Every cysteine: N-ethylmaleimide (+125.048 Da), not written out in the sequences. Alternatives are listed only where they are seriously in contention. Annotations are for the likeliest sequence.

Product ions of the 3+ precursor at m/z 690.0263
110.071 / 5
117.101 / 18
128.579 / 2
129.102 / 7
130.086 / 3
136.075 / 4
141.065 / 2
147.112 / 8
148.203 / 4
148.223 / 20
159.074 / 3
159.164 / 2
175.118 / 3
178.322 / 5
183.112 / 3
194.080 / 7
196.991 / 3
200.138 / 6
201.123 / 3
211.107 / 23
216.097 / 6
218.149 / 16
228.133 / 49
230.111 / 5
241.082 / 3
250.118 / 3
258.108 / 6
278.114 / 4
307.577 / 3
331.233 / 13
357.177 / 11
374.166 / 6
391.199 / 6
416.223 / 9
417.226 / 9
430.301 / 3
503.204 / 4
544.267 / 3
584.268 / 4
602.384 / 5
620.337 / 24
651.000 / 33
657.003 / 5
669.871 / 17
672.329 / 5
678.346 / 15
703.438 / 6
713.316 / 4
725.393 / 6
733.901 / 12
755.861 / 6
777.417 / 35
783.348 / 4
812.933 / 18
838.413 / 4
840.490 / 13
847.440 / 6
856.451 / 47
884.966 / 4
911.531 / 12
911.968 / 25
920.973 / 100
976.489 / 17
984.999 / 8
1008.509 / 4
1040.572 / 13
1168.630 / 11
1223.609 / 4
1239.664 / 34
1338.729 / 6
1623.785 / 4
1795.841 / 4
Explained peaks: 147.112 (y1 +K); 218.149 (y2 +A); 331.233 (y3 +I); 430.301 (y4 +V); 602.384 (y6 +TA); 703.438 (y7 +T); 840.490 (y8 +H); 911.531 (y9 +A); 1040.572 (y10 +E); 1168.630 (y11 +Q); 1239.664 (y12 +A); 620.337 (y12++); 1338.729 (y13 +V); 669.871 (y13++); 733.901 (y14++ +Q); 777.417 (y15++ +S); 812.933 (y16++ +A); 856.451 (y17++ +S); 920.973 (y18++ +E); 984.999 (y19++ +Q); 657.003 (y19+++); 228.133 (b2 +VQ); 357.177 (b3 +E); 129.102 (y1-H2O); 130.086 (y1-NH3); 201.123 (y2-NH3); 725.393 (y14-NH3++); 847.440 (y17-H2O++); 911.968 (y18-H2O++); 976.489 (y19-NH3++); 211.107 (b2-NH3); 584.268 (b6-H2O); 713.316 (b7-NH3); 200.138 (a2); 141.065 (internal SA-H2O); 159.074 (internal SA); 216.097 (internal SQ); 230.111 (internal QE-CO); 258.108 (internal QE); 374.166 (internal SASQ); 110.071 (immonium H)
Top candidate: VQESASQVAQEAHTTAVIAK
Probability correct: 99%
Modified residues: none | Elemental formula: C87H146N26O32 | Precursor error: -1.2 ppm | Measured neutral mass: 2067.057 Da | Order not fixed by the main ion series: T15-A16

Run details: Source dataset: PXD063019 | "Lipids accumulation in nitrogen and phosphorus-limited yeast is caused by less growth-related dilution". Species listed for the study: Yarrowia lipolytica and Rhodotorula toruloides. Sample conditions: strain: IFO0880; material: cells; method: label-free data-dependent acquisition, Orbitrap Fusion Lumos. Enzymatic digestion was performed using trypsin. Fragmented using HCD.